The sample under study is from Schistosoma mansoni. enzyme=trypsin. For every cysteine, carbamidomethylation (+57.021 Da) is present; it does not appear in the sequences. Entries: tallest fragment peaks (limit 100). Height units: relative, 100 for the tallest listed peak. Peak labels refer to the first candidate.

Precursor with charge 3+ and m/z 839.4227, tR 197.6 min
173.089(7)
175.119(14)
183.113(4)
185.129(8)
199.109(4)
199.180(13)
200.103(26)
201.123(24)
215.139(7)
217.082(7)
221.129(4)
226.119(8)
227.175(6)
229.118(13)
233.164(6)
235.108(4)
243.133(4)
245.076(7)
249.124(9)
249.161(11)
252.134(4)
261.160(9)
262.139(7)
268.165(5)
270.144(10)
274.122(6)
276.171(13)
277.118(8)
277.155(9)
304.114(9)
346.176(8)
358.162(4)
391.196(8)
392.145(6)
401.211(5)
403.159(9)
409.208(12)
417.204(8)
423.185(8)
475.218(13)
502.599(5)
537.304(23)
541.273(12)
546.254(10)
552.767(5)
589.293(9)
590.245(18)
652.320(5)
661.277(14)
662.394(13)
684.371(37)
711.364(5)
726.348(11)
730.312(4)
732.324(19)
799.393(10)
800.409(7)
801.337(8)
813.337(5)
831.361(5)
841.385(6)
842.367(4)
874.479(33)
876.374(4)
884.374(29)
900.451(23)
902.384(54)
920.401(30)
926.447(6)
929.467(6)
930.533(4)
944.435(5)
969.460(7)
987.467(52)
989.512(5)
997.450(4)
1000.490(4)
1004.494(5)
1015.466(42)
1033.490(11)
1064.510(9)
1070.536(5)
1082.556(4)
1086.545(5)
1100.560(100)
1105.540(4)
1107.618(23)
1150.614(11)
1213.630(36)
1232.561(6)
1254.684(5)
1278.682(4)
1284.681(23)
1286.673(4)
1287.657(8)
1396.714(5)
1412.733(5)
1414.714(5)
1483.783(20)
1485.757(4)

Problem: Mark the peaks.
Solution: 183.113 (int(IS-H2O)), 185.129 (int(IA)), 199.109 (int(PT)), 199.180 (int(II-CO)), 200.103 (int(AQ)), 201.123 (int(IS)), 215.139 (int(TI)), 217.082 (int(TD)), 221.129 (int(TF-CO)), 227.175 (int(II)), 245.076 (int(ED)), 249.124 (int(TF)), 252.134 (b3-H2O), 262.139 (y2), 270.144 (b3), 276.171 (int(FK)), 277.118 (int(FE)), 304.114 (int(STD)), 346.176 (int(PTF)), 391.196 (y3-H2O), 392.145 (int(FED)), 409.208 (y3), 475.218 (int(PTFE)), 537.304 (y4), 546.254 (b5), 590.245 (int(PTFED)), 661.277 (b6), 684.371 (y5), 732.324 (b7), 799.393 (y6), 801.337 (b8-H2O), 900.451 (y7), 902.384 (b9-H2O), 920.401 (b9), 969.460 (y8-H2O), 987.467 (y8), 1015.466 (b10-H2O), 1033.490 (b10), 1082.556 (y9-H2O), 1100.560 (y9), 1213.630 (y10), 1232.561 (b12), 1284.681 (y11), 1412.733 (y12), 1483.783 (y13)

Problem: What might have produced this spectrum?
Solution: APTFEDASTIAQAIISTDFKFDK
Match confidence: secure, 98%
Competing matches: none found

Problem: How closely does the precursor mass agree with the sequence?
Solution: -0.8 ppm, based on a calculated m/z of 839.4234.

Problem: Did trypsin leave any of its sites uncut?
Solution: The sequence shows 1: after K20.

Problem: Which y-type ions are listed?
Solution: y2, y3, y4, y5, y6, y7, y8, y9, y10, y11, y12 and y13.